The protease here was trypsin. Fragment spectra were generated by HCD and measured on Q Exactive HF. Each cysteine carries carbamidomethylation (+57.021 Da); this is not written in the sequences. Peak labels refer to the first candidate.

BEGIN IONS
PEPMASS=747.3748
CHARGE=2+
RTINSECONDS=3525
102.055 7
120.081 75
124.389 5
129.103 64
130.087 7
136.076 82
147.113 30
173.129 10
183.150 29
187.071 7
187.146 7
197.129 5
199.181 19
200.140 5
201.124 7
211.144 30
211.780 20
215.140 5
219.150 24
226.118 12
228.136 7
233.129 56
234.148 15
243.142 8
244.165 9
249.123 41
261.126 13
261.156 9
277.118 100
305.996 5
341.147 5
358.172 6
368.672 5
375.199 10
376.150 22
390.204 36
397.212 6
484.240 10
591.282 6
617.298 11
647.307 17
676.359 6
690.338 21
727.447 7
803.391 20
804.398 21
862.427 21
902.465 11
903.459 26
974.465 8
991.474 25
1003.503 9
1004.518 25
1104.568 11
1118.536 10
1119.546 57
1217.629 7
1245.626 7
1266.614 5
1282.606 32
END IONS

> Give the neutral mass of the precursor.
1492.735 Da, from (m/z − 1.00728) × 2.

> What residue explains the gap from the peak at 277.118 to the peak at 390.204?
The residue matching the gap of 113.086 is leucine or isoleucine (L/I), residue mass 113.084.

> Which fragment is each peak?
imm. E = 102.055, imm. F = 120.081, a(2) = 249.123, y(2) = 261.156, b(2) = 277.118, y(3)-NH3 = 358.172, y(3) = 375.199, b(3) = 390.204, y(6) = 676.359, y(8) = 862.427, y(9) = 991.474, y(10) = 1104.568, b(10) = 1119.546, y(11) = 1217.629

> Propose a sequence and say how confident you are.
FELIEGESTINKN (confidence 99%)

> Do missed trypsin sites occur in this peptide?
1 skipped, after K12.

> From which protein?
Transcriptional regulator, LacI family (scrR, Q187B3), residues 316 to 328.

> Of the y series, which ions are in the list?
y2, y3, y6, y8, y9, y10 and y11.